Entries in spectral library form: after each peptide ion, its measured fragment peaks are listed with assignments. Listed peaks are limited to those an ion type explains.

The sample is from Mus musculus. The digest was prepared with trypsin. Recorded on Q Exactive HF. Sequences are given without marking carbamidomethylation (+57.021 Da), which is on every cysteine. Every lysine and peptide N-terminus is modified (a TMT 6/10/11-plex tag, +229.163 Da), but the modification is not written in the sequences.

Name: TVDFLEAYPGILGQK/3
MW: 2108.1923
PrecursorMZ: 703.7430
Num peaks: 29
101.071 6 immonium Q
102.056 17 immonium E
120.081 45 immonium F
136.076 89 immonium Y
155.082 61 PG internal
230.171 91 cleaved tag
243.134 6 LE internal
268.166 35 PGI internal
331.218 12 b1
376.276 64 y1
430.287 11 b2
487.308 6 y2-NH3
504.336 20 y2
544.325 7 y3-NH3
545.314 96 b3
561.357 98 y3
664.390 9 a4
674.441 46 y4
692.383 100 b4
777.474 9 a5
787.523 6 y5
805.468 57 b5
844.548 13 y6
906.513 12 a6
934.511 79 b6
941.601 31 y7
1005.547 46 b7
1140.613 6 a8
1168.606 7 b8
Confidence in the match: 99%

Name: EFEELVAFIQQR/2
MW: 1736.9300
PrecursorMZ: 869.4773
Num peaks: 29
101.072 10 immonium Q
112.088 9 immonium R-NH3
120.081 52 immonium F
158.093 20 y1-NH3
175.119 53 y1
230.171 100 cleaved tag
277.119 16 FE internal
286.152 12 y2-NH3
303.178 9 y2
331.218 45 a1
359.213 60 b1
406.161 20 FEE internal
478.287 16 a2
506.283 22 b2
607.330 14 a3
635.326 35 b3
691.390 9 y5
736.374 14 a4
762.429 15 y6
764.369 87 b4
849.454 11 a5
861.498 14 y7
877.453 79 b5
974.581 16 y8
976.520 34 b6
1047.559 37 b7
1103.625 13 y9
1379.736 11 y11
1380.739 12 y11 M+1
Confidence in the match: 99%

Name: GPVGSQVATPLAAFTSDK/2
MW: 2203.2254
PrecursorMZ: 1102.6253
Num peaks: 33
183.150 6 PL-CO internal
211.145 6 PL internal
230.171 100 cleaved tag
259.197 7 a1
282.182 8 PLA internal
287.192 28 b1
353.219 7 PLAA internal
376.276 73 y1
384.246 6 b2
455.319 28 a3
469.241 4 PVGSQ internal
483.314 22 b3
491.304 9 y2
540.337 15 b4
578.336 16 y3
599.373 10 a5
627.368 18 b5
679.385 18 y4
727.432 22 a6
737.416 5 b6-H2O
755.427 45 b6
826.447 7 y5
826.504 7 a7
854.495 29 b7
897.482 11 y6
925.533 30 b8
968.527 9 y7
998.585 7 a9
1026.580 20 b9
1178.664 18 y9
1236.714 4 b11
1350.757 4 y11
1351.753 5 y11 M+1
Confidence in the match: 99%

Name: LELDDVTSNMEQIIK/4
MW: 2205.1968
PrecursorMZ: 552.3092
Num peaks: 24
101.072 7 immonium Q
102.056 5 immonium E
104.053 8 immonium M
202.082 10 SN internal
230.171 28 cleaved tag
246.091 6 NM internal
303.130 8 TSN internal
315.260 9 a1
343.255 12 b1
376.276 91 y1
389.150 5 MEQ internal
444.302 7 a2
472.298 45 b2
489.361 78 y2
585.382 16 b3
602.446 20 y3
700.410 29 b4
713.477 5 y4-NH3
730.503 8 y4
797.423 4 b5-H2O
815.436 100 b5
859.544 5 y5
914.506 11 b6
1015.550 4 b7
Confidence in the match: 99%

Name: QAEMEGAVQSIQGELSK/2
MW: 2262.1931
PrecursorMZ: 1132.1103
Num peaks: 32
230.171 100 cleaved tag
330.234 27 a1
358.229 55 b1
376.276 34 y1
401.271 10 a2
429.267 31 b2
463.309 37 y2
530.314 15 a3
558.310 69 b3
576.393 30 y3
661.357 7 a4
689.350 29 b4
705.438 9 y4
762.458 34 y5
790.399 11 a5
818.394 33 b5
872.502 5 y6-H2O
873.492 11 y6-NH3
875.415 39 b6
890.517 20 y6
918.457 17 a7
946.453 57 b7
1003.602 10 y7
1045.522 23 b8
1090.633 17 y8
1173.580 16 b9
1201.669 7 y9-NH3
1218.695 9 y9
1242.600 8 b10-H2O
1260.610 9 b10
1317.760 6 y10
1445.826 6 y12
Confidence in the match: 99%